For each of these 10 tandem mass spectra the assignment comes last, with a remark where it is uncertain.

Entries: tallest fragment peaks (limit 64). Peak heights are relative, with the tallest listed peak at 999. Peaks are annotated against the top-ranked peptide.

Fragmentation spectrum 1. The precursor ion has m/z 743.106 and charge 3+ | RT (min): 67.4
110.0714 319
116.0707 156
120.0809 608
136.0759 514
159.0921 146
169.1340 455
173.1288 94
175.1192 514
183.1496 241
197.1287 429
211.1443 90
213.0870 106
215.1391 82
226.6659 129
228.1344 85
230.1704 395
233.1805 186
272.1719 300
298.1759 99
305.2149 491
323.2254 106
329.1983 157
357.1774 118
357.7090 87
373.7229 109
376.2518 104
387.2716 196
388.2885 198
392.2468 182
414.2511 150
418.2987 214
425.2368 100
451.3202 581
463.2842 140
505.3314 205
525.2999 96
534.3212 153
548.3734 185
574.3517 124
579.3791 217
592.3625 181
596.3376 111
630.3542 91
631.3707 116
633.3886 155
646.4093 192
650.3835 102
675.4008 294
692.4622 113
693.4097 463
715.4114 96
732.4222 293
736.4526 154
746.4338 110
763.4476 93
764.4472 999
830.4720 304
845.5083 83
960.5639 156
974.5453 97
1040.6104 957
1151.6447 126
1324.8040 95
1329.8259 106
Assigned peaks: 175.1192 [y1+], 298.1759 [PLS internal], 305.2149 [intact tag], 357.1774 [IQD internal], 387.2716 [y3+], 392.2468 [b1+], 505.3314 [b2+], 574.3517 [b3-H2O+], 592.3625 [b3+], 630.3542 [y5+], 675.4008 [b4-H2O+], 693.4097 [b4+], 736.4526 [a5+], 746.4338 [b5-H2O+], 764.4472 [b5+], 830.4720 [y7+], 960.5639 [b7+], 1040.6104 [y9+], 1151.6447 [y10-NH3+]
Proposed peptides:
1. [+304.2071]-SLSTAPVVQPLSIQDLVR | 99%
Mods: a TMTpro tag on the N-terminus
Theoretical neutral mass: 2226.2908 Da
Precursor neutral mass: 2226.296 Da

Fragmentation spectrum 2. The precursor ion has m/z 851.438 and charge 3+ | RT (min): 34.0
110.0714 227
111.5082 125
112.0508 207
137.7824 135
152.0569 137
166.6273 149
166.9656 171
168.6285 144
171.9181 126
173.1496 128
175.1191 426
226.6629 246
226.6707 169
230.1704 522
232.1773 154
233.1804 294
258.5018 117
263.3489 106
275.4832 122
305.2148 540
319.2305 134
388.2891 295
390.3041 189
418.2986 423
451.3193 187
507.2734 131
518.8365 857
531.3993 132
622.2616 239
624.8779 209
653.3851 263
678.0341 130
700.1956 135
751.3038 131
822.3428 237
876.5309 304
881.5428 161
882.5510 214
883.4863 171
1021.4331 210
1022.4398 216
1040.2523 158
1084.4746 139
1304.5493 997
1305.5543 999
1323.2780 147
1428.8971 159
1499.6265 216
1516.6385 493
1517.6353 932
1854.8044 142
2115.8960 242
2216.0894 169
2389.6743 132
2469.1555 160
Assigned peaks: 175.1191 [y1+], 305.2148 [intact tag], 390.3041 [a1+], 418.2986 [b1+], 518.8365 [b4++], 622.2616 [y6+], 624.8779 [b6++], 653.3851 [b7++], 751.3038 [y7+], 822.3428 [y8+], 1021.4331 [y10+], 1022.4398 [y10+ M+1], 1304.5493 [y13+], 1305.5543 [y13+ M+1], 1516.6385 [y15+]
Proposed peptides:
1. [+304.2071]-IK[+304.2071]ADPDGPEAQAEACSGER | 99%
Mods: a TMTpro tag on the N-terminus and a TMTpro tag on K2
Theoretical neutral mass: 2551.2834 Da
Precursor neutral mass: 2551.292 Da

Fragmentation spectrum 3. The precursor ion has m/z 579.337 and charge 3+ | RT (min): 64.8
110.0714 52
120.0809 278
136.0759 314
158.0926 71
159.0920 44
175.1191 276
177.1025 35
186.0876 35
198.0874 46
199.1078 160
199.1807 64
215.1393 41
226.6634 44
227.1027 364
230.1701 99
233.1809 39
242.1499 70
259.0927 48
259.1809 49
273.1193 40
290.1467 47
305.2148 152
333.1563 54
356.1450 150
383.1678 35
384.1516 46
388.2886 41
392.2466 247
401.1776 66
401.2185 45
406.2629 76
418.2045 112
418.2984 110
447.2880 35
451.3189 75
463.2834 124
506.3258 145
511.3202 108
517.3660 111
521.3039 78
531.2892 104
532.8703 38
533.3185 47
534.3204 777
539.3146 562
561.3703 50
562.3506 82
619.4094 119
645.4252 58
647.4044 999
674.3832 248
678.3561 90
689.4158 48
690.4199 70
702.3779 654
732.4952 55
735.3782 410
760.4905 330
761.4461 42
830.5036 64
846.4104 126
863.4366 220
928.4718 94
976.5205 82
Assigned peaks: 120.0809 [imm(F)], 158.0926 [y1-NH3+], 175.1191 [y1+], 186.0876 [QG internal], 242.1499 [LQ internal], 273.1193 [y2-NH3+], 290.1467 [y2+], 305.2148 [intact tag], 333.1563 [QGF internal], 401.1776 [y3-NH3+], 406.2629 [b1+], 418.2045 [y3+], 463.2834 [b2+], 506.3258 [a3+], 531.2892 [y4+], 534.3204 [b3+], 619.4094 [a4+], 647.4044 [b4+], 678.3561 [y5+], 732.4952 [a5+], 735.3782 [y6+], 760.4905 [b5+], 846.4104 [y7-NH3+], 863.4366 [y7+], 976.5205 [y8+]
Proposed peptides:
1. [+304.2071]-TGALLLQGFIQDR | 99%
Mods: a TMTpro tag on the N-terminus
Theoretical neutral mass: 1734.9953 Da
Precursor neutral mass: 1734.989 Da

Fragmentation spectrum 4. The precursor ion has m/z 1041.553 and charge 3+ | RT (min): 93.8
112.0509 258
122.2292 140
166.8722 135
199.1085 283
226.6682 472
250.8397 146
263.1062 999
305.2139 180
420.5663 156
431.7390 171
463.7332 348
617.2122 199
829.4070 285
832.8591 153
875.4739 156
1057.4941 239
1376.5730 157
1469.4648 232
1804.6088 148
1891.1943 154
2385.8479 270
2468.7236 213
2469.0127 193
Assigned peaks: 199.1085 [y2-CH4SO+], 263.1062 [y2+], 305.2139 [intact tag], 829.4070 [b4+], 1057.4941 [b6+]
Proposed peptides:
1. [+304.2071]-FFDDPMLLELAK[+304.2071]QDVVLNYPM[+15.9949] | 60%
Precursor neutral mass: 3121.637 Da

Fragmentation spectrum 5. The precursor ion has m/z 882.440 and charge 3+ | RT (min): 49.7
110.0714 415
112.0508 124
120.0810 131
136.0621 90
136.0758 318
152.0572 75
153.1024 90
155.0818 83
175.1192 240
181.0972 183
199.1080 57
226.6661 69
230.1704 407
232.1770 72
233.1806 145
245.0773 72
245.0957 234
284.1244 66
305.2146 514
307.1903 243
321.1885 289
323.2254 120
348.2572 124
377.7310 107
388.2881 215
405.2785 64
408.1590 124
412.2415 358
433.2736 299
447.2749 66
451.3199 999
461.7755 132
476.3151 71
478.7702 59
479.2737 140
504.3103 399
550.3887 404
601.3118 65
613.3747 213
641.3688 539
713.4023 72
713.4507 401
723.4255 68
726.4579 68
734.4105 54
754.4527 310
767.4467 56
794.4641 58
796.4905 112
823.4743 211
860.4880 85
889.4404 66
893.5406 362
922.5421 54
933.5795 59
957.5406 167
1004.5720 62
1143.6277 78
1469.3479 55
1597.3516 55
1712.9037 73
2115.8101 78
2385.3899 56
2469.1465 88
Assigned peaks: 110.0714 [imm(H)], 136.0758 [imm(Y)], 245.0773 [DE internal], 245.0957 [PM[+15.9949] internal], 305.2146 [intact tag], 321.1885 [b3++], 377.7310 [b4++], 405.2785 [a1+], 408.1590 [PM[+15.9949]Y internal], 433.2736 [b1+], 447.2749 [y5-CH4SO++], 451.3199 [y1+], 476.3151 [a2+], 478.7702 [b6++], 479.2737 [y5++], 504.3103 [b2+], 550.3887 [y2+], 601.3118 [y7++], 613.3747 [a3+], 641.3688 [b3+], 713.4507 [y3+], 726.4579 [a4+], 754.4527 [b4+], 796.4905 [y4-CH4SO+], 860.4880 [y4+], 893.5406 [y5-CH4SO+], 957.5406 [y5+]
Proposed peptides:
1. [+304.2071]-QAHLCVLASNCDEPM[+15.9949]YVK[+304.2071] | 90%
Mods: a TMTpro tag on the N-terminus, oxidation on M15 and a TMTpro tag on K18
Theoretical neutral mass: 2644.3308 Da
Precursor neutral mass: 2644.298 Da

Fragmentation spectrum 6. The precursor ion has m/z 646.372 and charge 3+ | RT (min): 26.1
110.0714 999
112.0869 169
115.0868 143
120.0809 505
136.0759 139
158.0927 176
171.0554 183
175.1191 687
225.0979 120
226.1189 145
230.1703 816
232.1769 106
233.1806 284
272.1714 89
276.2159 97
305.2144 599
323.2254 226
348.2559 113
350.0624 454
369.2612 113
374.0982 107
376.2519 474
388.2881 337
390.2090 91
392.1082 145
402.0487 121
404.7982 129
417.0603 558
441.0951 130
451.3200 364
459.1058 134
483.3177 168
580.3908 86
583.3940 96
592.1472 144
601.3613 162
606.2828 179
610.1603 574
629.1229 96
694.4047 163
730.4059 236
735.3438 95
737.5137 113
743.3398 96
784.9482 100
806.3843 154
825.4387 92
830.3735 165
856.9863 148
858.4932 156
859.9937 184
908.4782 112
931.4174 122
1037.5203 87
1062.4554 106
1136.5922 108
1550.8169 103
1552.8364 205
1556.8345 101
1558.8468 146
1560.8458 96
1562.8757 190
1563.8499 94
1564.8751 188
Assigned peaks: 305.2144 [intact tag], 369.2612 [b1++], 451.3200 [y1+], 483.3177 [b3++], 694.4047 [y3+], 737.5137 [b1+], 825.4387 [y4+], 908.4782 [y5-CH4SO+], 1037.5203 [y6-CH4SO+], 1136.5922 [y7-CH4SO+]
Proposed peptides:
1. [+304.2071]-K[+304.2071]VEM[+15.9949]MNEK[+304.2071] | 85%
Mods: a TMTpro tag on the N-terminus, a TMTpro tag on K1, oxidation on M4 and a TMTpro tag on K8
Theoretical neutral mass: 1936.0943 Da
Precursor neutral mass: 1936.094 Da

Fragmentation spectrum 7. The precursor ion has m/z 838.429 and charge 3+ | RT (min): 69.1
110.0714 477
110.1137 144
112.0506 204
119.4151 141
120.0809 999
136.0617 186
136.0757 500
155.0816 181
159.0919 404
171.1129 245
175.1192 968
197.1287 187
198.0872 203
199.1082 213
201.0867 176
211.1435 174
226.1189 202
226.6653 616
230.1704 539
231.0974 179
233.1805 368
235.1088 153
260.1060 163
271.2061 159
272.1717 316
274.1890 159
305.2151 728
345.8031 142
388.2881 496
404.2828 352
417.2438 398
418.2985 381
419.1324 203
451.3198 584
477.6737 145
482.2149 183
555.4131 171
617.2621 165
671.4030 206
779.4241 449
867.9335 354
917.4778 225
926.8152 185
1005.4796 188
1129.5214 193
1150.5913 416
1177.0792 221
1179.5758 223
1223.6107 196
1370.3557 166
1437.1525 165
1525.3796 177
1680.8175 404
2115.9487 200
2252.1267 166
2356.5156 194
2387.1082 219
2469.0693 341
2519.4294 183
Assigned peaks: 120.0809 [imm(F)], 159.0919 [imm(W)], 175.1192 [y1+], 274.1890 [y2+], 305.2151 [intact tag], 417.2438 [b5++], 418.2985 [b1+], 779.4241 [y6+], 867.9335 [b13++], 917.4778 [b14++], 1005.4796 [y8-H2O+], 1223.6107 [y10+], 1680.8175 [y14+]
Proposed peptides:
1. [+304.2071]-LSGRDPSSWTVEDVMQFVR | 90%
Mods: a TMTpro tag on the N-terminus
Theoretical neutral mass: 2512.2705 Da
Precursor neutral mass: 2512.265 Da

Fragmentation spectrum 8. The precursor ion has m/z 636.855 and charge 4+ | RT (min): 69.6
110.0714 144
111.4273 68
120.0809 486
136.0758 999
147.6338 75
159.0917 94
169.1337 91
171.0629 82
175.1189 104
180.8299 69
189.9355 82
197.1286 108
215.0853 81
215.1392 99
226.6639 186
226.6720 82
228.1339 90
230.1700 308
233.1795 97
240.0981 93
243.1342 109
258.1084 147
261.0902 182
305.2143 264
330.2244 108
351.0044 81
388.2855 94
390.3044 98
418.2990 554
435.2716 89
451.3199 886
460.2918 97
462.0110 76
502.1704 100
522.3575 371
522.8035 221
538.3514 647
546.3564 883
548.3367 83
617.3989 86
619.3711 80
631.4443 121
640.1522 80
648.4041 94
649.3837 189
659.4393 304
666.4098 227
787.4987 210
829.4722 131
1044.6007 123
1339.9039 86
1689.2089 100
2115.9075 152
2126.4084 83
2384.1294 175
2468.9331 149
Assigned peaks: 136.0758 [imm(Y)], 215.1392 [EL-CO internal], 228.1339 [LN internal], 240.0981 [QE-H2O internal], 243.1342 [EL internal], 258.1084 [QE internal], 261.0902 [EM internal], 305.2143 [intact tag], 390.3044 [a1+], 418.2990 [b1+], 451.3199 [y1+], 538.3514 [y2+], 546.3564 [b2+], 631.4443 [a3+], 648.4041 [y3-H2O+], 649.3837 [y3-NH3+], 659.4393 [b3+], 666.4098 [y3+], 787.4987 [b4+], 829.4722 [y4+], 1044.6007 [b6+]
Proposed peptides:
1. [+304.2071]-LQLQQEMELLNAYQSK[+304.2071] | 99%
Mods: a TMTpro tag on the N-terminus and a TMTpro tag on K16
Theoretical neutral mass: 2543.3915 Da
Precursor neutral mass: 2543.391 Da

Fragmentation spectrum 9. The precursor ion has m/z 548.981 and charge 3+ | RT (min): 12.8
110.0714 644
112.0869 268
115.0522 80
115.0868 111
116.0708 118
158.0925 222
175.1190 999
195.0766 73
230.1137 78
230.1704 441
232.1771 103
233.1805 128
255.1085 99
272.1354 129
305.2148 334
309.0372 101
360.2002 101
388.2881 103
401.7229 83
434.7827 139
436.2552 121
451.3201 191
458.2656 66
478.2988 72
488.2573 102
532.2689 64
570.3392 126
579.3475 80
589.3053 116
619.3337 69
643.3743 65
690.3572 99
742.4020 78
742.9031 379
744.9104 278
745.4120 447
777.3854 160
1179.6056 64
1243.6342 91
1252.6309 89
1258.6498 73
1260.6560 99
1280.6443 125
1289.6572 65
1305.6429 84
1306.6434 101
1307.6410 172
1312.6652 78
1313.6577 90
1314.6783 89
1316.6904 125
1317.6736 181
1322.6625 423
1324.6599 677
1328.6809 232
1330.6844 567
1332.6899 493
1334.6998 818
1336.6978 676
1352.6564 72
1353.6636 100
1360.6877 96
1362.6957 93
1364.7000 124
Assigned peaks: 112.0869 [imm(R-NH3)], 158.0925 [y1-NH3+], 175.1190 [y1+], 272.1354 [y2-NH3+], 305.2148 [intact tag], 360.2002 [y3+], 434.7827 [b2++], 436.2552 [b1+], 478.2988 [b3++], 488.2573 [y4+], 570.3392 [b5-H2O++], 579.3475 [b5++], 589.3053 [y5+], 643.3743 [b6++], 690.3572 [y6+], 777.3854 [y7+]
Proposed peptides:
1. [+304.2071]-MK[+304.2071]STTQANR | 99%
Mods: a TMTpro tag on the N-terminus and a TMTpro tag on K2
Theoretical neutral mass: 1643.9274 Da
Precursor neutral mass: 1643.921 Da

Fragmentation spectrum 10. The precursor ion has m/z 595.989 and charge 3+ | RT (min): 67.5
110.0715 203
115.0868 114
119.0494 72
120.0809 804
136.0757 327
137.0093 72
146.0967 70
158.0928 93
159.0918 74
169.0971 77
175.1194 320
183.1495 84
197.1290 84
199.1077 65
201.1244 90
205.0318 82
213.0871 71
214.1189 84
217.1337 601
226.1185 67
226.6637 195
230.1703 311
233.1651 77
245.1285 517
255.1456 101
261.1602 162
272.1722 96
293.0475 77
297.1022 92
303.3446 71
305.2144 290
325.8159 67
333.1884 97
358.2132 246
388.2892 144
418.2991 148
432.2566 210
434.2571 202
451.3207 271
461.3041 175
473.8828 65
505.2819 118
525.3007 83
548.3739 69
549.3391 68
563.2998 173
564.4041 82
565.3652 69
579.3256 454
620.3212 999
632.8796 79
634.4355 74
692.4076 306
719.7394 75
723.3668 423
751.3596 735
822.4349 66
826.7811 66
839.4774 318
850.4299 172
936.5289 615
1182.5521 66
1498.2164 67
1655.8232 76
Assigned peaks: 120.0809 [imm(F)], 158.0928 [y1-NH3+], 175.1194 [y1+], 197.1290 [VP internal], 217.1337 [PF-CO internal], 233.1651 [FI-CO internal], 245.1285 [PF internal], 261.1602 [FI internal], 305.2144 [intact tag], 333.1884 [y3+], 358.2132 [PFI internal], 432.2566 [y4+], 434.2571 [b1+], 505.2819 [PFIF internal], 563.2998 [b2+], 579.3256 [y5+], 620.3212 [b3+], 692.4076 [y6+], 723.3668 [a4+], 751.3596 [b4+], 822.4349 [a5+], 839.4774 [y7+], 850.4299 [b5+], 936.5289 [y8+]
Proposed peptides:
1. [+304.2071]-EEGMVPFIFVGTR | 99%
Mods: a TMTpro tag on the N-terminus
Theoretical neutral mass: 1784.9456 Da
Precursor neutral mass: 1784.945 Da

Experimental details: Sample from Homo sapiens. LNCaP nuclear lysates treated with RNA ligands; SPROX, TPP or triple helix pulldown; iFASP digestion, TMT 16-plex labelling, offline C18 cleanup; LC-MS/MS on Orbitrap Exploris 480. The sample: strain: LNCaP; material: nuclear lysate. The digestion used trypsin. Spectra from Orbitrap Exploris 480, fragmentation method HCD.